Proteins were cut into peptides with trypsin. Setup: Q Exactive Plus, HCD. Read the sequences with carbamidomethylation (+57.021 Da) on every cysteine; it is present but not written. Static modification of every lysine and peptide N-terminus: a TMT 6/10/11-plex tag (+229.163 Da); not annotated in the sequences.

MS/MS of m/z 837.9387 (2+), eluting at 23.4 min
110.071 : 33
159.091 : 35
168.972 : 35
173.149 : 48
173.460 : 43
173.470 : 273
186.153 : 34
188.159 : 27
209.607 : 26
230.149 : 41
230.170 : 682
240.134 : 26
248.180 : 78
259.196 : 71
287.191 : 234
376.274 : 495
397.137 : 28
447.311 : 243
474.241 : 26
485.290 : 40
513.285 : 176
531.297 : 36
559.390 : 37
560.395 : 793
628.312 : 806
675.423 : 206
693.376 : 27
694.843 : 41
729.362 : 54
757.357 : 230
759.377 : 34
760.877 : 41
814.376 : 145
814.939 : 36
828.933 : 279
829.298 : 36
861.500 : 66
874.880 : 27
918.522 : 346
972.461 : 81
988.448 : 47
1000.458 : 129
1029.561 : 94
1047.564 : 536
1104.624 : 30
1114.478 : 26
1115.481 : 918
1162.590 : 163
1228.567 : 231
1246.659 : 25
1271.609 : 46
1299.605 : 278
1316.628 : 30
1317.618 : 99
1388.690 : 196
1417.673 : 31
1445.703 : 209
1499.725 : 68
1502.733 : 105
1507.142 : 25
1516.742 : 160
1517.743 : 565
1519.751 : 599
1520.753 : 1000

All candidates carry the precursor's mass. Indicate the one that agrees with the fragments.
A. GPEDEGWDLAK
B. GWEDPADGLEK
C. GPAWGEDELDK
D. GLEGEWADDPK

It is A, GPEDEGWDLAK.

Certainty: near certain
Fragment assignments:
- 159.09: immonium W
- 230.17: whole tag
- 259.20: a(1)
- 287.19: b(1)
- 376.27: y(1)
- 447.31: y(2)
- 485.29: a(3)
- 513.29: b(3)
- 560.40: y(3)
- 628.31: b(4)
- 675.42: y(4)
- 694.84: y(10)++
- 729.36: a(5)
- 757.36: b(5)
- 814.38: b(6)
- 828.93: precursor-H2O++
- 861.50: y(5)
- 918.52: y(6)
- 972.46: a(7)
- 1000.46: b(7)
- 1029.56: y(7)-H2O
- 1047.56: y(7)
- 1115.48: b(8)
- 1162.59: y(8)
- 1228.57: b(9)
- 1271.61: a(10)
- 1299.61: b(10)
- 1388.69: y(10)